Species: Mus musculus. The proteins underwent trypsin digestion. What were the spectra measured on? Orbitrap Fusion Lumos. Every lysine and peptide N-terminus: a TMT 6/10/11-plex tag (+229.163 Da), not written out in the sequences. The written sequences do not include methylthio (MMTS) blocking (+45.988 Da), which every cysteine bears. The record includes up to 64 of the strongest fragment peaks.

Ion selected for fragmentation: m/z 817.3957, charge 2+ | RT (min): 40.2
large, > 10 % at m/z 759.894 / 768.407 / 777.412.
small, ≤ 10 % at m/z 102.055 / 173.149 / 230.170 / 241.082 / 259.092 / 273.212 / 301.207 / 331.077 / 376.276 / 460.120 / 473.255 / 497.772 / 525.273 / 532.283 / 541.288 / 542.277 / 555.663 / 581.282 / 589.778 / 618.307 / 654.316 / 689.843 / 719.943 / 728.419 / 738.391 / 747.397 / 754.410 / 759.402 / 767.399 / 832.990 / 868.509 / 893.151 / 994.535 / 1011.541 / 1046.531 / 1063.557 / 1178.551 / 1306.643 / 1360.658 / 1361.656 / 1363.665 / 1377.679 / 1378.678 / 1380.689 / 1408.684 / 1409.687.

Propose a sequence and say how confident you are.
{"AGDS[Phospho]ARLECK": "99%"}

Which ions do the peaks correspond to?
* 768.41 = prec-H3PO4++
* 230.17 = whole tag
* 532.28 = y7-H3PO4++
* 473.26 = b3
* 1063.56 = y7-H3PO4
* 994.54 = y6
* 542.28 = b4-H3PO4
* 767.40 = y4
* 525.27 = y2
* 376.28 = y1
* 497.77 = y6++
* 273.21 = a1
* 1011.54 = b8-H3PO4
* 618.31 = y9-H3PO4++
* 301.21 = b1
* 102.06 = imm(E)
* 654.32 = y3

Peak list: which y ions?
y1, y2, y3, y4 and y6.

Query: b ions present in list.
b1 and b3.